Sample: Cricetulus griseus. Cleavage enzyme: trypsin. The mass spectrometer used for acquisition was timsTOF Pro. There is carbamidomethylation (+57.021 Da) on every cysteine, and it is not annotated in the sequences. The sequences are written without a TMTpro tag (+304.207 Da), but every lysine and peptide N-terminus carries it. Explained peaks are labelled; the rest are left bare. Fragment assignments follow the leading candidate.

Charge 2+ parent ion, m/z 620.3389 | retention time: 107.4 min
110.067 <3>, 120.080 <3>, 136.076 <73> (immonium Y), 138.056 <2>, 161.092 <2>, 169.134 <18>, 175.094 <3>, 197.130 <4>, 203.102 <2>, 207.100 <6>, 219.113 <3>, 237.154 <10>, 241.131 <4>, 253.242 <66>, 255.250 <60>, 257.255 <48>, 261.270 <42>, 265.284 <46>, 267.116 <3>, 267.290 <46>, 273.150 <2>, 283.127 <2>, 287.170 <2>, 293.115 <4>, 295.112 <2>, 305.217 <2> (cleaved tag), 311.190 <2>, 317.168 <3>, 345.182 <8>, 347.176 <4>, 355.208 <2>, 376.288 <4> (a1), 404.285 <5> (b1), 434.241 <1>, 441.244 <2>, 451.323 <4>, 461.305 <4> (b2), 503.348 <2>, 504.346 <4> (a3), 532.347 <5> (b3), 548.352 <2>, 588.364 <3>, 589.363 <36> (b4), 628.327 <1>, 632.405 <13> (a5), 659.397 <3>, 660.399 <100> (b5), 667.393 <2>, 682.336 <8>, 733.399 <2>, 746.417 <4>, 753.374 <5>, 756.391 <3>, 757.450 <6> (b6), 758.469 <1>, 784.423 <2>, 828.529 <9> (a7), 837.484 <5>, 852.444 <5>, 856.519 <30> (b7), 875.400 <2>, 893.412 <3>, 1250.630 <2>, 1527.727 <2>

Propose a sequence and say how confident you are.
VGAGAPVYMA, probability 0.98

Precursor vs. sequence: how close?
Calculated m/z 620.3400 implies an error of -1.7 ppm.

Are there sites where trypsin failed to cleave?
No missed sites.